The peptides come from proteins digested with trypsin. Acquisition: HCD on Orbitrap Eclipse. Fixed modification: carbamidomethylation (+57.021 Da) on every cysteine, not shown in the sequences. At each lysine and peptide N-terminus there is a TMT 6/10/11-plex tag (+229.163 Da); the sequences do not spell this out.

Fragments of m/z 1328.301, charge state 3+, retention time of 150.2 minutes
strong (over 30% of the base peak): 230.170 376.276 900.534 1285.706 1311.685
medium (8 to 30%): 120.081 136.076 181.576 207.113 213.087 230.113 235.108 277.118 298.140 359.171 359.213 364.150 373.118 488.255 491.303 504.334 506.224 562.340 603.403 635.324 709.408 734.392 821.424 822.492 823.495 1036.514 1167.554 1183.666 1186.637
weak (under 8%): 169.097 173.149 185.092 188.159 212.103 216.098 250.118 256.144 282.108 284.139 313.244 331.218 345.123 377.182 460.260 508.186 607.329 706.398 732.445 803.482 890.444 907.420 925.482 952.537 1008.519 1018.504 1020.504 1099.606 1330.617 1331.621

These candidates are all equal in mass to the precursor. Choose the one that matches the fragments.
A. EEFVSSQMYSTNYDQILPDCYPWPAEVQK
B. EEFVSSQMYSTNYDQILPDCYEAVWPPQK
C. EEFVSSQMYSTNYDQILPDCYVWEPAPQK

A: EEFVSSQMYSTNYDQILPDCYPWPAEVQK.

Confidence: 0.99
Fragment assignments: y1 at 376.276; intact tag at 230.170; y6 at 900.534; b3 at 635.324; b4 at 734.392; b7 at 1036.514; b2 at 488.255; y2 at 504.334; int. PDC at 373.118; immonium F at 120.081; b8 at 1167.554; b5 at 821.424; immonium Y at 136.076; y3 at 603.403; b1 at 359.213; y8 at 1183.666; int. EF at 277.118; int. PAE at 298.140; int. PD at 213.087; int. PW-CO at 256.144; int. PW at 284.139; b6-H2O at 890.444; a3 at 607.329; b7-H2O at 1018.504; y4 at 732.445; int. SQ at 216.098; a4 at 706.398; a7 at 1008.519; b9 isotope at 1331.621; a1 at 331.218; b9 at 1330.617; a2 at 460.260; y5 at 803.482; int. PA at 169.097; int. PD-CO at 185.092